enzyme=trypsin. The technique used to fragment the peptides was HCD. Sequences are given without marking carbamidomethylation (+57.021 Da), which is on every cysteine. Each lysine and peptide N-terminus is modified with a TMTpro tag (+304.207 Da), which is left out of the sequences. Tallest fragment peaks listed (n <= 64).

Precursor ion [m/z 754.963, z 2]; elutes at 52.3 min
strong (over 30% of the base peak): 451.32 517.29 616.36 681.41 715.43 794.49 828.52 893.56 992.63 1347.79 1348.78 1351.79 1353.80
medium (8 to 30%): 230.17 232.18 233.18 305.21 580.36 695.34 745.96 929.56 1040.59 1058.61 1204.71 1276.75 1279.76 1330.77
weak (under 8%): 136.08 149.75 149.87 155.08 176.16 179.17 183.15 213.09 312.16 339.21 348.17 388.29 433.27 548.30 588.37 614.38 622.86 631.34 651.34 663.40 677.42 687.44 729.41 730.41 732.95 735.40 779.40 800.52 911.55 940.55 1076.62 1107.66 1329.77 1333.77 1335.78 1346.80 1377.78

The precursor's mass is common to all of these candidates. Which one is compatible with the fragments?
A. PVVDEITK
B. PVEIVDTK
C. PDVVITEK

The answer is C. In terms of matched b and y ions, the counts are 5 for A, 3 for B and 13 for C.

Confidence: 99%
Marked peaks:
- 305.21: whole tag
- 451.32: y1
- 517.29: b2
- 580.36: y2
- 588.37: a3
- 616.36: b3
- 663.40: y3-H2O
- 681.41: y3
- 687.44: a4
- 715.43: b4
- 745.96: prec-H2O++
- 794.49: y4
- 800.52: a5
- 828.52: b5
- 893.56: y5
- 911.55: b6-H2O
- 929.56: b6
- 992.63: y6
- 1040.59: b7-H2O
- 1058.61: b7
- 1107.66: y7